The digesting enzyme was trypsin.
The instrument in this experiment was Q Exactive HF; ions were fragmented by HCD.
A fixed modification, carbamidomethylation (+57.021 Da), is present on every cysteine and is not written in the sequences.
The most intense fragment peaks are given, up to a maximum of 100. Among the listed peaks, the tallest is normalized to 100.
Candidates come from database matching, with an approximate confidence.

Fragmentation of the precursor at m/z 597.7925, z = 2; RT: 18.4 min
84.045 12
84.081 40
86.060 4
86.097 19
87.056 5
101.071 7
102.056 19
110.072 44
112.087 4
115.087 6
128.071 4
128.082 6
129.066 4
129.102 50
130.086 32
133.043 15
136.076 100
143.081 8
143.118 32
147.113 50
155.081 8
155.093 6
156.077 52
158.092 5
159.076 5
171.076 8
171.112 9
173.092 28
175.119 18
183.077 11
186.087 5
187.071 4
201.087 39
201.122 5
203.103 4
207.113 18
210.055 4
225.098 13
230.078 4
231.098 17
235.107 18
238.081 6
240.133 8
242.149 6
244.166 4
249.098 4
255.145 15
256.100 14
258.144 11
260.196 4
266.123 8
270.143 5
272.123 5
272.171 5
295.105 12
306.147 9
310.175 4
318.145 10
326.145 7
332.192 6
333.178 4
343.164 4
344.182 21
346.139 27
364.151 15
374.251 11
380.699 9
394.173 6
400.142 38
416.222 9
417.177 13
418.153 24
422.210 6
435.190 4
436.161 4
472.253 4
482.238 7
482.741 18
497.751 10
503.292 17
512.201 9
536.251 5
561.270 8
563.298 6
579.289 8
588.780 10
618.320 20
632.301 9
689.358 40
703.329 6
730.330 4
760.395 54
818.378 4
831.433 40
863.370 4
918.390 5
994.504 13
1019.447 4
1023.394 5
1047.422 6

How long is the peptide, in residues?
11 amino acid residues.

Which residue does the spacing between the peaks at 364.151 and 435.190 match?
The gap is 71.039, which matches alanine (A), residue mass 71.037.

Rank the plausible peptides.
EAYAAADEARK
Reliability: secure, 99%

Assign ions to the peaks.
147.113  y(1)
374.251  y(3)
503.292  y(4)
618.320  y(5)
689.358  y(6)
760.395  y(7)
380.699  y(7) 2+
831.433  y(8)
416.222  y(8) 2+
994.504  y(9)
497.751  y(9) 2+
201.087  b(2)
364.151  b(3)
435.190  b(4)
129.102  y(1)-H2O
130.086  y(1)-NH3
183.077  b(2)-H2O
346.139  b(3)-H2O
417.177  b(4)-H2O
102.056  a(1)
173.092  a(2)
588.780  p-H2O 2+
115.087  int(AA-CO)
143.081  int(AA)
159.076  int(AD-CO)
187.071  int(AD)
207.113  int(AY-CO)
235.107  int(AY)
306.147  int(AYA)
84.045  imm. E-H2O
84.081  imm. K-NH3
112.087  imm. R-NH3
136.076  imm. Y